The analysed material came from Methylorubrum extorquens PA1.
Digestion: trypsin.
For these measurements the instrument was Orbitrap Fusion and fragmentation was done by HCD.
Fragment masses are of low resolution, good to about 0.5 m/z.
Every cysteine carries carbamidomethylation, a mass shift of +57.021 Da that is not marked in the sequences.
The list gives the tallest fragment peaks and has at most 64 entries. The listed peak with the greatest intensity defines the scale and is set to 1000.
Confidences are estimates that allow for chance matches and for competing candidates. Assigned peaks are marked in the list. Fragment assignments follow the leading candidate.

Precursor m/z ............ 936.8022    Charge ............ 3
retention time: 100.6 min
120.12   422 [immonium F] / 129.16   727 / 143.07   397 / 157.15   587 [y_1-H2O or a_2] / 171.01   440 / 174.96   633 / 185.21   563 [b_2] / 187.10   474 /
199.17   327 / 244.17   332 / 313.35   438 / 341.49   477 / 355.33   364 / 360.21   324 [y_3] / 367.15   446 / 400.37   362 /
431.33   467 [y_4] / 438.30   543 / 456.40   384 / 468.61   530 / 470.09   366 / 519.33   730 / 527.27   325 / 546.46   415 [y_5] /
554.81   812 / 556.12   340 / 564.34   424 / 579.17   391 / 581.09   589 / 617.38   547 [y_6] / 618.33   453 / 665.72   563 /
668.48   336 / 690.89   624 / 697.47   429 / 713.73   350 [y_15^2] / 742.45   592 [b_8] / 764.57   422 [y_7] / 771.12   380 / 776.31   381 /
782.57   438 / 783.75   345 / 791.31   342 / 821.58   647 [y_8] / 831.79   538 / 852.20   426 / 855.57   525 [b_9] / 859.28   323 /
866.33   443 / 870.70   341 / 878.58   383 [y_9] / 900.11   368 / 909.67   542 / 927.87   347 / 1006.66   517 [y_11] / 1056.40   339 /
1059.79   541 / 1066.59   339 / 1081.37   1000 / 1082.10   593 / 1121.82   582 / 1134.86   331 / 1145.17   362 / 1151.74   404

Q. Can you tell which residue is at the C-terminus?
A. Arginine, R.

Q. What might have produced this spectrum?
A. ALGVSNEALVTALSGFGTNAGGGFADANAR [near certain]

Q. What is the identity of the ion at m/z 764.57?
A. m/z 764.57 is assigned as y_7, that is, the last 7 residues (FADANAR), charge 1+.

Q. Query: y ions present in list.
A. y3, y4, y5, y6, y7, y8, y9, y11 and y15.

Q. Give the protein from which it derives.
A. Efflux RND transporter permease subunit (KEC54_15850, A0AAX3WBP3), residues 196 to 225.